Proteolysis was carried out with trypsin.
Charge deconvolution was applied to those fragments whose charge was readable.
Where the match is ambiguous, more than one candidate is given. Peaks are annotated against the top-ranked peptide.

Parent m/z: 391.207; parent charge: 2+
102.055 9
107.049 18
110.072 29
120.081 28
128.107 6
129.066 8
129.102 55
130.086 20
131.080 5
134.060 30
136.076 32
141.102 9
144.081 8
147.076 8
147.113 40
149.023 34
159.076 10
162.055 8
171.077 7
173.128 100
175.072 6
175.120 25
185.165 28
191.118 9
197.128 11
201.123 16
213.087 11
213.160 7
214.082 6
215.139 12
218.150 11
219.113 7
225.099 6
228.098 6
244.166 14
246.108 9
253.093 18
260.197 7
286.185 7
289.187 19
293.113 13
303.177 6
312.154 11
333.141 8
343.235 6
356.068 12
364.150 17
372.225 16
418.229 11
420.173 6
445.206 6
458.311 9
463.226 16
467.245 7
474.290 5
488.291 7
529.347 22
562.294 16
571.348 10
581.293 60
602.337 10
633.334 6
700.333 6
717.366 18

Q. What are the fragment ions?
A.
173.128 → a2
581.293 → y5
129.102 → y1-H2O
147.113 → y1
136.076 → imm(Y)
130.086 → y1-NH3
289.187 → y3
364.150 → YEA internal
201.123 → b2
418.229 → y4
218.150 → y2
102.055 → imm(E)

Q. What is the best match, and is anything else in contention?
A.
- SLYEAAK (0.98)

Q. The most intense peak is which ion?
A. m/z 173.128, ion a2, the first 2 residues (SL), charge 1+, minus CO.

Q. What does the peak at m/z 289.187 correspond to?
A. m/z: 289.187 | Ion: y3 | Description: the last 3 residues (AAK), charge 1+